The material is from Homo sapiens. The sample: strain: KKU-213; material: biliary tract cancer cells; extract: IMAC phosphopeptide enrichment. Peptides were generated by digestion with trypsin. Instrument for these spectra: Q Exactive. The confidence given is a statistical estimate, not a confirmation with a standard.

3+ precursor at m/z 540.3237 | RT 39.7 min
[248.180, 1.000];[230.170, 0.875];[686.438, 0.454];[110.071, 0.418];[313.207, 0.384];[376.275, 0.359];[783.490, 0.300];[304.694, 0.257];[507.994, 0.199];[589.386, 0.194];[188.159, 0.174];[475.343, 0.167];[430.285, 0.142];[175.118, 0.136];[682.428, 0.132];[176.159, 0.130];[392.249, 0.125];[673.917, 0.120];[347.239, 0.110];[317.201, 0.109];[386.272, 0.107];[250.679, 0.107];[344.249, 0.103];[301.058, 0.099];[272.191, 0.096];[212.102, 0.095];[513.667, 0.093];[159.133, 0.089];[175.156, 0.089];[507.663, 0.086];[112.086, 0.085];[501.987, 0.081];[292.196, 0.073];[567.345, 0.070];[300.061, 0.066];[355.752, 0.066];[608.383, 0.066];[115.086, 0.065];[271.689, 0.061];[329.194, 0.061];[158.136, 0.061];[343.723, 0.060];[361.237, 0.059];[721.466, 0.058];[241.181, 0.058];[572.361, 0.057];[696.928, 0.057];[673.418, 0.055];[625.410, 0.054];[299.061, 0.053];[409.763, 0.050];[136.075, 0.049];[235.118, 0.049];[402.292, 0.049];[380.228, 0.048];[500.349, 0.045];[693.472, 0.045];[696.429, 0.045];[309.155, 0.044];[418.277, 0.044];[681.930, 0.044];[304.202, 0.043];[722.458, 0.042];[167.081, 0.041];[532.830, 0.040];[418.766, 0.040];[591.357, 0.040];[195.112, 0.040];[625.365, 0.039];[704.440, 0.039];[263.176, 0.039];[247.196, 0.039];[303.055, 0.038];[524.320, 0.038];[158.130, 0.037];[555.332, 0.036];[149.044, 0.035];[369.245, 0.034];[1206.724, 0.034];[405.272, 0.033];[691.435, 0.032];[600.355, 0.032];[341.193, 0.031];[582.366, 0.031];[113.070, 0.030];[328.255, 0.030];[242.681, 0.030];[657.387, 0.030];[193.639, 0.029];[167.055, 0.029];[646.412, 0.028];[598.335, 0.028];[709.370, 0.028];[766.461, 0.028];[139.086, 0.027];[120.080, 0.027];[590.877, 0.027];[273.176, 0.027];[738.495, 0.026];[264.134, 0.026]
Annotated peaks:
376.275	y1+
475.343	y2+
589.386	y3+
686.438	y4+
343.723	y4++
783.490	y5+
392.249	y5++
386.272	b1+
193.639	b1++
271.689	b2++
572.361	y3-NH3+
766.461	y5-NH3+
263.176	b2-NH3++
625.410	b3-H3PO4+
313.207	b3-H3PO4++
738.495	b4-H3PO4+
418.277	b5-H3PO4++
507.663	prec-H3PO4+++
309.155	internal PPN
112.086	immonium R-NH3
230.170	cleaved tag
First choice: (tmt)-RRT(ph)LPPNVK(tmt)
Certainty: 99%
Molecular formula: C63[13C]8H126N19[15N]2O19P | Calculated mass: 1617.9486 Da | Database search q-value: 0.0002 | Species: Homo sapiens | Observed mass: 1617.949 Da | Order taken from the database: T3-L4